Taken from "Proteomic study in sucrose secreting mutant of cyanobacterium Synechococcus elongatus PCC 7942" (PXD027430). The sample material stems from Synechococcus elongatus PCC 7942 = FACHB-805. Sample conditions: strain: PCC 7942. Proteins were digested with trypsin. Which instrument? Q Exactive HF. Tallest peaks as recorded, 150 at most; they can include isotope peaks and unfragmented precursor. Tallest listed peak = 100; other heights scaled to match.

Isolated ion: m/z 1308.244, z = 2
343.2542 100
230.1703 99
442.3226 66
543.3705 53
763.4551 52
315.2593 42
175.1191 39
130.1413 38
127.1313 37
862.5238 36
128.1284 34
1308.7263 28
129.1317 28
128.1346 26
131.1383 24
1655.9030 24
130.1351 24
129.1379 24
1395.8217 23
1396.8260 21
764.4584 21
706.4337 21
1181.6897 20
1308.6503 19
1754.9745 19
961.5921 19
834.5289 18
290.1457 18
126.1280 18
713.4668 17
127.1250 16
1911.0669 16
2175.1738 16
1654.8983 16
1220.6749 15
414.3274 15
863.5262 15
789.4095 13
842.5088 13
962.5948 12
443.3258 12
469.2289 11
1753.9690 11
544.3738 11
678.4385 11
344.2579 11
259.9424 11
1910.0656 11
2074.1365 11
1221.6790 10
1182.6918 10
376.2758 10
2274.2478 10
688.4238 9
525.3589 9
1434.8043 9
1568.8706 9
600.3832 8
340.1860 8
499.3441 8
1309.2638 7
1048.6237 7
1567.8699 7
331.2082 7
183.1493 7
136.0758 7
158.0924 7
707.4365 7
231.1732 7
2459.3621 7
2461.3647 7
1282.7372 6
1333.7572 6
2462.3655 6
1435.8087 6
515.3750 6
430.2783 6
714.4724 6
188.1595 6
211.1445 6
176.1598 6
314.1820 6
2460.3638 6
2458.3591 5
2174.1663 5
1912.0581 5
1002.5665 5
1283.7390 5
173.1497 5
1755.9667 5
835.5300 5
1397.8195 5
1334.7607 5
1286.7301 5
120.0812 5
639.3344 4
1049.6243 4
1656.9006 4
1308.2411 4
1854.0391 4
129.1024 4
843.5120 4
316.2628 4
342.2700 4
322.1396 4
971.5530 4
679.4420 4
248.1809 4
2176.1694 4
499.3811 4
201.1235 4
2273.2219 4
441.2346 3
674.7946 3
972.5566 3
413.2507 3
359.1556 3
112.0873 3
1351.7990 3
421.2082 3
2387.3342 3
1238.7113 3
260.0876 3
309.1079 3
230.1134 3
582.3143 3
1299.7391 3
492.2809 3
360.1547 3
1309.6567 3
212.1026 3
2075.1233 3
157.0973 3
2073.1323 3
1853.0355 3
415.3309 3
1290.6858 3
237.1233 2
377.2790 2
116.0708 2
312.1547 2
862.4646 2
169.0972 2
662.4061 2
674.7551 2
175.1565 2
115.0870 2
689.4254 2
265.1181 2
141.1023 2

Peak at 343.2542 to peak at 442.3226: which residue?
gap=99.0684; residue=valine (V); residue mass=99.0684

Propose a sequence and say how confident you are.
1. [+229.1629]-LVTYGVVSGDITPIEEIGIVGVR	0.99

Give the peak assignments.
112.0873 [imm R-NH3] | 126.1280 [reporter ion] | 127.1250 [reporter ion] | 127.1313 [reporter ion] | 128.1284 [reporter ion] | 128.1346 [reporter ion] | 129.1024 [int GV-CO] | 129.1317 [reporter ion] | 129.1379 [reporter ion] | 130.1351 [reporter ion] | 130.1413 [reporter ion] | 131.1383 [reporter ion] | 136.0758 [imm Y] | 157.0973 [int GV] | 158.0924 [y1-NH3] | 175.1191 [y1] | 183.1493 [int PI-CO] | 201.1235 [int VT] | 211.1445 [int PI] | 230.1703 [tag ion] | 231.1732 [tag ion isotope] | 237.1233 [int TY-CO] | 260.0876 [int SGD] | 265.1181 [int TY] | 314.1820 [y3-NH3] | 315.2593 [a1] | 316.2628 [a1 isotope] | 322.1396 [int TYG] | 331.2082 [y3] | 340.1860 [int PIE] | 343.2542 [b1] | 344.2579 [b1 isotope] | 359.1556 [int VSGD] | 413.2507 [y4-NH3] | 414.3274 [a2] | 415.3309 [a2 isotope] | 421.2082 [int VTYG] | 430.2783 [y4] | 441.2346 [int TPIE] | 442.3226 [b2] | 443.3258 [b2 isotope] | 469.2289 [int PIEE] | 515.3750 [a3] | 525.3589 [b3-H2O] | 543.3705 [b3] | 544.3738 [b3 isotope] | 582.3143 [int PIEEI] | 600.3832 [y6] | 639.3344 [int PIEEIG] | 678.4385 [a4] | 679.4420 [a4 isotope] | 688.4238 [b4-H2O] | 689.4254 [b4-H2O isotope] | 706.4337 [b4] | 707.4365 [b4 isotope] | 713.4668 [y7] | 714.4724 [y7 isotope] | 763.4551 [b5] | 764.4584 [b5 isotope] | 834.5289 [a6] | 835.5300 [a6 isotope] | 842.5088 [y8] | 843.5120 [y8 isotope] | 862.5238 [b6] | 863.5262 [b6 isotope] | 961.5921 [b7] | 962.5948 [b7 isotope] | 971.5530 [y9] | 972.5566 [y9 isotope] | 1048.6237 [b8] | 1049.6243 [b8 isotope] | 1181.6897 [y11] | 1182.6918 [y11 isotope] | 1220.6749 [b10] | 1221.6790 [b10 isotope] | 1282.7372 [y12] | 1283.7390 [y12 isotope] | 1299.7391 [parent-NH3++] | 1308.2411 [parent++] | 1333.7572 [b11] | 1334.7607 [b11 isotope] | 1395.8217 [y13] | 1396.8260 [y13 isotope] | 1397.8195 [y13 2nd isotope] | 1434.8043 [b12] | 1435.8087 [b12 isotope] | 1567.8699 [y15] | 1568.8706 [y15 isotope] | 1654.8983 [y16] | 1655.9030 [y16 isotope] | 1656.9006 [y16 2nd isotope] | 1753.9690 [y17] | 1754.9745 [y17 isotope] | 1755.9667 [y17 2nd isotope] | 1853.0355 [y18] | 1854.0391 [y18 isotope] | 1910.0656 [y19] | 1911.0669 [y19 isotope] | 1912.0581 [y19 2nd isotope] | 2073.1323 [b18] | 2174.1663 [y21] | 2273.2219 [y22]

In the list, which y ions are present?
y1, y3, y4, y6, y7, y8, y9, y11, y12, y13, y15, y16, y17, y18, y19, y21 and y22.

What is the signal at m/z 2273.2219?
The peak at m/z 2273.2219 is y22: the last 22 residues (VTYGVVSGDITPIEEIGIVGVR), charge 1+.

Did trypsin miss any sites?
Count: 0.

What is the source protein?
Allophycocyanin alpha chain (apcA, P06112, Synechococcus sp.), residues 91 to 113.